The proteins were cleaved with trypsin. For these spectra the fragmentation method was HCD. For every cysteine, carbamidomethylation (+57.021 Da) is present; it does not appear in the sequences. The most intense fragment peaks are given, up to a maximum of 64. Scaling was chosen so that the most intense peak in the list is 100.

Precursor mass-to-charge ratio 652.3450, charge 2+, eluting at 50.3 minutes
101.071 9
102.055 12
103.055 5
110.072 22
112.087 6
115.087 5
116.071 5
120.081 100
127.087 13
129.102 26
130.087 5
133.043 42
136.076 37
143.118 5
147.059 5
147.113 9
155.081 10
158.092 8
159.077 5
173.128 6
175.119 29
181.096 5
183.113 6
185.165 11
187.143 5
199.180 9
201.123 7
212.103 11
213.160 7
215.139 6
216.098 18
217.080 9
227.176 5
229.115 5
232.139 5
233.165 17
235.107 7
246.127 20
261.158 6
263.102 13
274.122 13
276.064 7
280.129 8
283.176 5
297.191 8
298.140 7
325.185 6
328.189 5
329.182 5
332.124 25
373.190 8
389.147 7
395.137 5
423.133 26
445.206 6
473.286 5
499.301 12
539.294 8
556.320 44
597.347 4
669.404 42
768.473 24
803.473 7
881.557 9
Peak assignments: {"y1": 175.119, "y2": 232.139, "y5": 499.301, "y6": 556.320, "y7": 669.404, "y8": 768.473, "y9": 881.557, "b2": 263.102, "b3": 423.133, "y1-NH3": 158.092, "y6-NH3": 539.294, "a2": 235.107, "a3": 395.137, "internal GPG": 212.103, "internal IGPG": 325.185, "internal CLV": 373.190, "internal DCL": 389.147, "immonium R-NH3": 112.087, "immonium F": 120.081, "immonium C(cam)": 133.043}
Potential peptides:
#1 FDCLVIGPGLGR (99%)
Monoisotopic mass: 1302.6754 Da; Backbone bonds with an ion: 8 of 11; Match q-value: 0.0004; Order not shown by the fragments: F1-D2, P8-L10